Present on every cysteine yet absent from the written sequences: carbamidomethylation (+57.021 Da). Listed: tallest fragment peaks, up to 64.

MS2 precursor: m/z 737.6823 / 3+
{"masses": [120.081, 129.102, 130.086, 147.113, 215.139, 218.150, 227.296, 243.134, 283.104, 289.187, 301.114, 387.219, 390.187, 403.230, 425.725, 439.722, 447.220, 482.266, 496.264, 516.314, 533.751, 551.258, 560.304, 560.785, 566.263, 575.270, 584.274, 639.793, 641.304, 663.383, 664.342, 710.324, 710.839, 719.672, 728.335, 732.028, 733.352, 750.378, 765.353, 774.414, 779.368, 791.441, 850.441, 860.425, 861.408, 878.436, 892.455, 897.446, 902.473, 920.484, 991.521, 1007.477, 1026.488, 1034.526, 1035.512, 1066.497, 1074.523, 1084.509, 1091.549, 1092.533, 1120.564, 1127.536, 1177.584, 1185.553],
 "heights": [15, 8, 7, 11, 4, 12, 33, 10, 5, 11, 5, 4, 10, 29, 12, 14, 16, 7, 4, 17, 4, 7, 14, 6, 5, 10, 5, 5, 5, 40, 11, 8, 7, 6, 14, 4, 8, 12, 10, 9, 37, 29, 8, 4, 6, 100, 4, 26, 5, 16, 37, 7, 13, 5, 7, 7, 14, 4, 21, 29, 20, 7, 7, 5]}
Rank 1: EGFGHLSPTGTTEFW(+3.99)LGNEK
Estimated confidence: 0.40
Could also be: none found
Peak annotations:
y7: 897.446
y4: 447.220
imm(F): 120.081
b7: 728.335
y5: 560.304
y8: 1026.488
y6: 750.378
y1: 147.113
b7-H2O: 710.324
y6-NH3: 733.352
y1-H2O: 129.102
y9: 1127.536
y1-NH3: 130.086
b11-H2O: 1066.497
b12-H2O^2: 584.274
internal GNE: 301.114
b12: 1185.553
internal GNE-H2O: 283.104
b6: 641.304
b11: 1084.509
b11-H2O^2: 533.751

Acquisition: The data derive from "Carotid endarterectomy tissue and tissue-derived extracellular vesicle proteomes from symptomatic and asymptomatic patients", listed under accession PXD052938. This one is from Homo sapiens. The enzyme used for digestion was trypsin. The instrument in this experiment was Orbitrap Exploris 480; ions were fragmented by HCD.